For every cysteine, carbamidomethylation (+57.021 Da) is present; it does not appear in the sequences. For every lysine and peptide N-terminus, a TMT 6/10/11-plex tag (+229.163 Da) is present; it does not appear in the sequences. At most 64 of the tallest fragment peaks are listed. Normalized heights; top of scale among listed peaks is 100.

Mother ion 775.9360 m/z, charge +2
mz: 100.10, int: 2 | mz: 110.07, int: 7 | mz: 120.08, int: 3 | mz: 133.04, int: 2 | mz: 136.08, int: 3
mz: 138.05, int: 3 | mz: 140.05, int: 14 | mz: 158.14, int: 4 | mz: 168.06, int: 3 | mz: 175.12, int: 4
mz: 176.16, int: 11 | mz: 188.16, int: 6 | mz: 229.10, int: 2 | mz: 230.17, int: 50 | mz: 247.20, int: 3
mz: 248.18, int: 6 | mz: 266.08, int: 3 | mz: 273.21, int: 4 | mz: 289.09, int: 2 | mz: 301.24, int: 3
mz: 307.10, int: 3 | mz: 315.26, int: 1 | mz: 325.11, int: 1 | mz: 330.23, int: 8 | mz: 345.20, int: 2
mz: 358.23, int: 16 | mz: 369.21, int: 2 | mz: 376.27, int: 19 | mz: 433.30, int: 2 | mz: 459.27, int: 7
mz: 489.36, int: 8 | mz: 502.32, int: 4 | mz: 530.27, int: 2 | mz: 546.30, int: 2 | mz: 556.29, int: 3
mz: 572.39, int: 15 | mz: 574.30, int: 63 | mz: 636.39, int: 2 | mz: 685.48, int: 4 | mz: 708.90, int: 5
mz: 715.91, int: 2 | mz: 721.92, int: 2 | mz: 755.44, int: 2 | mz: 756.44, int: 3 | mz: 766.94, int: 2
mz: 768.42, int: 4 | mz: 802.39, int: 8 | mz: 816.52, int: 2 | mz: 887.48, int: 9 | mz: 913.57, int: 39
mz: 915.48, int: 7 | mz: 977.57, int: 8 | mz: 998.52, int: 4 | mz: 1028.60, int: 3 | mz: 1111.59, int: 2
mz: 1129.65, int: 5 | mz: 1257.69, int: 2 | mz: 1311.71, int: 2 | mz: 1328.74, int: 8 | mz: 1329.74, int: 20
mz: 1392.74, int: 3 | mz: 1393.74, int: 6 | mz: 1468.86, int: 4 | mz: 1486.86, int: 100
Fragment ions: 230.17 = intact tag; 330.23 = a1; 358.23 = b1; 376.27 = y1; 459.27 = b2; 489.36 = y2; 546.30 = a3; 556.29 = b3-H2O; 572.39 = y3-CH4SO; 574.30 = b3; 636.39 = y3; 685.48 = y4-CH4SO; 802.39 = b5; 816.52 = y5-CH4SO; 887.48 = a6; 913.57 = y6-CH4SO; 915.48 = b6; 977.57 = y6; 998.52 = b7-CH4SO; 1028.60 = y7-CH4SO; 1111.59 = b8-CH4SO; 1129.65 = y8-CH4SO
Match: QTDPMIM(+15.99)LK, probability 99%
Modified residues: oxidation on M7; Elemental formula: C62[13C]8H121N13[15N]2O19S2; Share of listed intensity explained: 52%; Cleavages seen: 7 of 8; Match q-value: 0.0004; Protein match: WD40 repeat-containing protein SMU1 (NEMVEDRAFT_v1g185519, A7S4D0); Observed mass: 1549.857 Da; Order taken from the database: P4-M5

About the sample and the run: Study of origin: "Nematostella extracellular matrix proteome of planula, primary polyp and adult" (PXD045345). organism=Nematostella vectensis. Sample conditions: material: decellularized mesoglea (extracellular matrix). Peptides were produced with trypsin as the protease. The instrument in this experiment was Q Exactive.